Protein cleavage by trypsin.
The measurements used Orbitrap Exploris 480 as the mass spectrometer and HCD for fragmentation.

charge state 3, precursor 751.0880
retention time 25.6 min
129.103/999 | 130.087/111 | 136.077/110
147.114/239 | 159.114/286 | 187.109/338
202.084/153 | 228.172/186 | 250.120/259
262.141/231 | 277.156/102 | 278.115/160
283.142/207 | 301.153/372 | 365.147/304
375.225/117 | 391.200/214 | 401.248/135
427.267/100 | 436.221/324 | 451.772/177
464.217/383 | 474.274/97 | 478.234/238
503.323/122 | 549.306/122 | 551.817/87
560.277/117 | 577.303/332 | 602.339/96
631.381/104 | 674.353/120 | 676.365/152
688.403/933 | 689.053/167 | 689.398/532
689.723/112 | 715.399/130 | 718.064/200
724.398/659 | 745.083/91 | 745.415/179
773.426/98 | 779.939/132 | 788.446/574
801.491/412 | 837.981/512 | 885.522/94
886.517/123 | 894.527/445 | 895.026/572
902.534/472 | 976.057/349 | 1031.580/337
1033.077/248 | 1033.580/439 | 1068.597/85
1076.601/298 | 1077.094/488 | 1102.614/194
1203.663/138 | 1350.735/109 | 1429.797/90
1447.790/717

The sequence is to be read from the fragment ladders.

For the precursor at m/z 751.0880 in charge state 3+, the neutral mass is 2250.242 Da.

We read the y series from the C-terminus, starting from water plus a proton (19.018):
y1 147.114: +128.096 = K
y2 262.141: +115.027 = D
y3 375.225: +113.084 = L/I
y4 503.323: +128.098 = K
y5 631.381: +128.058 = Q
y6 688.403: +57.022 = G
y7 801.491: +113.088 = L/I
y8 902.534: +101.043 = T
y9 1031.580: +129.046 = E
y10 1102.614: +71.034 = A
y11 1203.663: +101.049 = T
y12 1350.735: +147.072 = F
y13 1447.790: +97.055 = P
What is left from the last y ion to MH+: 803.46 = residues not identified by this step

b series, reading in from the N-terminus, initial value a proton (1.007):
b2 187.109: +186.102 = possibly S + V (order not shown)
b3 301.153: +114.044 = N
b4 464.217: +163.064 = Y
b5 577.303: +113.086 = L/I
b6 676.365: +99.062 = V

Between the cleavages of b 676.365 and y 1447.790, by the precursor mass: 128.10 = K

Combined: <gap 186.102>NYLVKPFTAETLGQKLDK. These steps give only the mass of each gap. Any L could be I.

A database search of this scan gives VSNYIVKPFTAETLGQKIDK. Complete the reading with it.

VS weighs 186.100, for the gap of 186.102.
Whole peptide: calculated 2250.226 Da, measured 2250.242.

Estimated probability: 0.99
Peak assignments: y1-H2O 129.10, y1-NH3 130.09, imm(Y) 136.08, y1 147.11, a2 159.11, b2 187.11, int. SN 202.08, int. VK 228.17, int. NY-CO 250.12, y2 262.14, int. YI 277.16, int. NY 278.12, b3-H2O 283.14, b3 301.15, int. SNY 365.15, y3 375.23, int. NYI 391.20, y7++ 401.25, int. LGQK 427.27, a4 436.22, y8++ 451.77, b4 464.22, int. KPFT 474.27, int. SNYI 478.23, y4 503.32, a5 549.31, y10++ 551.82, b5-NH3 560.28, b5 577.30, y11++ 602.34, y5 631.38, b6 676.37, y6 688.40, y18+++ 689.05, y13-H2O++ 715.40, y19+++ 718.06, y13++ 724.40, precursor-H2O+++ 745.08, precursor-NH3+++ 745.42, b14-H2O++ 773.43, y14-NH3++ 779.94, y14++ 788.45, y7 801.49, y15++ 837.98, y16-H2O++ 885.52, y16++ 894.53, y16++ 13C 895.03, y8 902.53, y17++ 976.06, y9 1031.58, y18++ 1033.08, y18++ 13C 1033.58, y19++ 1076.60, y19++ 13C 1077.09, y10 1102.61, y11 1203.66, y12 1350.74, y13 1447.79